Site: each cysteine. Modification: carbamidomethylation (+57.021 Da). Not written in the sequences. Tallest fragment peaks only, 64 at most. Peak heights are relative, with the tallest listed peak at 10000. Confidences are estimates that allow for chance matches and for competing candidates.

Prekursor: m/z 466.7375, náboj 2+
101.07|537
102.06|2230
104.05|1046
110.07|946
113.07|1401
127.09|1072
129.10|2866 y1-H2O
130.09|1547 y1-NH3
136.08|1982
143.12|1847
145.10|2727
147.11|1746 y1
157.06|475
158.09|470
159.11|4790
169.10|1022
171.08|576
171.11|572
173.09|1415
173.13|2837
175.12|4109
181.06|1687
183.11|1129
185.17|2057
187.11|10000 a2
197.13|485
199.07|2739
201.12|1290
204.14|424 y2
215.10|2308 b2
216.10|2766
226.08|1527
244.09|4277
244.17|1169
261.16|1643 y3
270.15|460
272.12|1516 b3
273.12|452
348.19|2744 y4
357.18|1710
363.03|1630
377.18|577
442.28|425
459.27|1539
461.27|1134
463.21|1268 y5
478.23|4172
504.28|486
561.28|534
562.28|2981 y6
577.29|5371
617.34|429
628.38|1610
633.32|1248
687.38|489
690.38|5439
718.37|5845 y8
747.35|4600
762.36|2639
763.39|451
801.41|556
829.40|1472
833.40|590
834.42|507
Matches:
- DVGVVDSGGK (confidence 99%)
PTMs: none; Explained intensity: 28%

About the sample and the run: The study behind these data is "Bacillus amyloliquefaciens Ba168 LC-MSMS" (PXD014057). The sample was sourced from Bacillus amyloliquefaciens. Sample details: strain: Ba168 (CGMCC 6462); material: culture supernatant proteins; medium: inorganic nitrogen medium (glucose, ammonium sulfate); time: 72 h; extract: ammonium sulfate precipitate, tryptic digest. Peptides were produced with trypsin as the protease. Instrument for these spectra: Q Exactive.